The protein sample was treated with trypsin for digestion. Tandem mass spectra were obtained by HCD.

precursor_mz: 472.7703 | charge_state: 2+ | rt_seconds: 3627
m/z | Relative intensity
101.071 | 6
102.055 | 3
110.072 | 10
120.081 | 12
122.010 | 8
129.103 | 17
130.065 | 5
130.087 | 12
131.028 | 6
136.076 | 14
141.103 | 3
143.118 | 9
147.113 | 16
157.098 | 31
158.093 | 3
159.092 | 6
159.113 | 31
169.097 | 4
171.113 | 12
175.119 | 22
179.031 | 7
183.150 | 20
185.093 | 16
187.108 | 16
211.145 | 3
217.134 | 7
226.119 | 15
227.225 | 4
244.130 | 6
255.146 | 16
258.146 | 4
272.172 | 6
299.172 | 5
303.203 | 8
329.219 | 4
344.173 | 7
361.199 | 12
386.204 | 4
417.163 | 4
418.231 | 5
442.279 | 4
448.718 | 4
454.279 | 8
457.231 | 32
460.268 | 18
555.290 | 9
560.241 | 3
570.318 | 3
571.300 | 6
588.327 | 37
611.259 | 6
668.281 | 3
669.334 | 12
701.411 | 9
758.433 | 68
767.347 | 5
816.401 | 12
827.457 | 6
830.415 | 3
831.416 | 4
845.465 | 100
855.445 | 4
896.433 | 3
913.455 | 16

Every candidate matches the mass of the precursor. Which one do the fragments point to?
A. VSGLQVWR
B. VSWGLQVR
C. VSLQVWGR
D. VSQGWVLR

A (VSGLQVWR). b and y ions matched: 9 for A, 4 for B, 4 for C and 4 for D.

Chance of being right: 99%
What each peak is: Q immonium (101.071), int. GL-CO (143.118), y_1-NH3 (158.093), W immonium (159.092), a_2 (159.113), b_2-H2O (169.097), int. GL (171.113), y_1 (175.119), b_2 (187.108), b_3-H2O (226.119), b_3 (244.130), int. SGL (258.146), int. GLQ (299.172), y_2-NH3 (344.173), y_2 (361.199), int. SGLQ (386.204), y_3 (460.268), y_4-H2O (570.318), y_4-NH3 (571.300), y_4 (588.327), y_5 (701.411), y_6 (758.433), y_7-H2O (827.457), y_7 (845.465)